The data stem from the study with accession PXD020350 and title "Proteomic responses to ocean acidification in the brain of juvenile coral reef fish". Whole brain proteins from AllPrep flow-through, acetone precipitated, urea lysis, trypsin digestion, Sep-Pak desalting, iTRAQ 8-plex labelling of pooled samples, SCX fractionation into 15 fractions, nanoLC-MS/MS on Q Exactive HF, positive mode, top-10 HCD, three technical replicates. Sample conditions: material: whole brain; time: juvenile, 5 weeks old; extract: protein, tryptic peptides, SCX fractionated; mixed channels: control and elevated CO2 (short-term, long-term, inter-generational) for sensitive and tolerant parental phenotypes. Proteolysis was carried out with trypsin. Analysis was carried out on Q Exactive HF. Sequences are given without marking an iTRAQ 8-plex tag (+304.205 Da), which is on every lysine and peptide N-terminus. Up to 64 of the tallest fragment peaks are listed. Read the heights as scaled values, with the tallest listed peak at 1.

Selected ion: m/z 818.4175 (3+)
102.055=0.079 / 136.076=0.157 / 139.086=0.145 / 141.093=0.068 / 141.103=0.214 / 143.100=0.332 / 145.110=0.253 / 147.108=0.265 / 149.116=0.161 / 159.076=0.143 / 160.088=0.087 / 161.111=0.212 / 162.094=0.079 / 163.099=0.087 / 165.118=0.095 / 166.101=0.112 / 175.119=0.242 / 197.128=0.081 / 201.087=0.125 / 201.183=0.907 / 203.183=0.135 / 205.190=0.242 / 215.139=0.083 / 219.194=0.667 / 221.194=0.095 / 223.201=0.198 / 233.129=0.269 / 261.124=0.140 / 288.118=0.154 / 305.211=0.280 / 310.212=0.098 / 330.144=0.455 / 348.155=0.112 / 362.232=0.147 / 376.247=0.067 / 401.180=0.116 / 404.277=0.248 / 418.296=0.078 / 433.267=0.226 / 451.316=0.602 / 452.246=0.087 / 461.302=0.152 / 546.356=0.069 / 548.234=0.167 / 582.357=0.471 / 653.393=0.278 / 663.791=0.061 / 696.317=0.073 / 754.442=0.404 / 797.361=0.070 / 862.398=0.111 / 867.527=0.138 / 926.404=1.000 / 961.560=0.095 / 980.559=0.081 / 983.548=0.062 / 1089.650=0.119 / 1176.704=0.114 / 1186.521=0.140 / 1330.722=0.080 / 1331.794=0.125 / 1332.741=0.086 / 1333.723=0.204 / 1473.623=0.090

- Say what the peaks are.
  451.316 (y1+ +K), 582.357 (y2+ +M), 653.393 (y3+ +A), 754.442 (y4+ +T), 867.527 (y5+ +L), 452.246 (b1+ +M(ox)), 696.317 (b3+ +ED), 797.361 (b4+ +T), 926.404 (b5+ +E), 1186.521 (b7+ +PY), 1473.623 (b10+ +SAE), 288.118 (internal-SAE), 330.144 (internal-PYS-H2O), 348.155 (internal-PYS), 548.234 (internal-PYSAE), 102.055 (immonium E), 136.076 (immonium Y), 305.211 (intact tag)

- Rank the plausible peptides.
  M(ox)EDTEPYSAELLTAMK (99%)

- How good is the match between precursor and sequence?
  A theoretical m/z of 818.4182 puts the error at -0.8 ppm.

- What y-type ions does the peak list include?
  y1, y2, y3, y4 and y5.

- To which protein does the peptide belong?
  Guanine nucleotide-binding protein G(o) subunit alpha (A0A3Q1EXH1), residues 114 to 129.

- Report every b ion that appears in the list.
  b1, b3, b4, b5, b7 and b10.